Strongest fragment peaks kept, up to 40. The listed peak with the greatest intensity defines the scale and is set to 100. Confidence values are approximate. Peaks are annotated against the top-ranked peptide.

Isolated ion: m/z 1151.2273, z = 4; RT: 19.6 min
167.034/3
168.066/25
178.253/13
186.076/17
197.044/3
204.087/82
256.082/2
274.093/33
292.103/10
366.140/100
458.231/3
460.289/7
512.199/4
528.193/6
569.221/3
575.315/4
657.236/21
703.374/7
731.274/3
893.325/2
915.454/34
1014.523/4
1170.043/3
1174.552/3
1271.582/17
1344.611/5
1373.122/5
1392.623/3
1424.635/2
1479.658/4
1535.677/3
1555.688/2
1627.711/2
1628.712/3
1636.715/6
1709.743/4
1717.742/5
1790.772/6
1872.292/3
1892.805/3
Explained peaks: y4 (460.289); y5 +D (575.315); y6 +Q (703.374); y8 +PD (915.454); y8++ (458.231); y9 +V (1014.523); y10 +C[Carbamidomethyl] (1174.552); y12 +SM (1392.623); y13 +S (1479.658); b13 (1424.635); b15 +PD (1636.715); ox HexNAc-2H2O (168.066); ox HexNAc-H2O (186.076); ox HexNAc (204.087); ox NeuAc-H2O (274.093); ox NeuAc (292.103); ox HexHexNAc (366.140); ox HexHexNAcFuc (512.199); ox Hex2HexNAc (528.193); ox HexHexNAcNeuAc (657.236); Y0++ (1170.043); Y1++ (1271.582); Y1+Fuc++ (1344.611); Y2++ (1373.122)
Possible identities:
#1 GLTFQQN[Glycan:HexNAc5Hex5Fuc1NeuAc1]ASSMC[Carbamidomethyl]VPDQDTAIR, probability 90%
PTMs: an N-glycan of composition HexNAc5Hex5Fuc1NeuAc1 on N7 and carbamidomethylation on C12; Molecular formula: C183H297N35O97S2; Share of listed intensity explained: 87%; Bond coverage: 8 of 20; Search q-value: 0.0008; Observed mass: 4600.880 Da; Order not fixed by the main ion series: G1-A8, S10-M11, P14-D15, T18-R21

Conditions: Sample species: Homo sapiens. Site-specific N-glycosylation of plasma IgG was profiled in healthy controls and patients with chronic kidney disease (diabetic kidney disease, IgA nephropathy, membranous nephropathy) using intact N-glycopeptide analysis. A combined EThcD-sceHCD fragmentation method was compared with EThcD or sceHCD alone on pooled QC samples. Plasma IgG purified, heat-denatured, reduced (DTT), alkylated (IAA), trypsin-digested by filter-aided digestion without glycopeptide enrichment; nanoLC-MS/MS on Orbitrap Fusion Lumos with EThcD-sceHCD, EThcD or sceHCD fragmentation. Proteolytic enzyme: trypsin. Mass spectrometer Orbitrap Fusion Lumos, fragmentation HCD.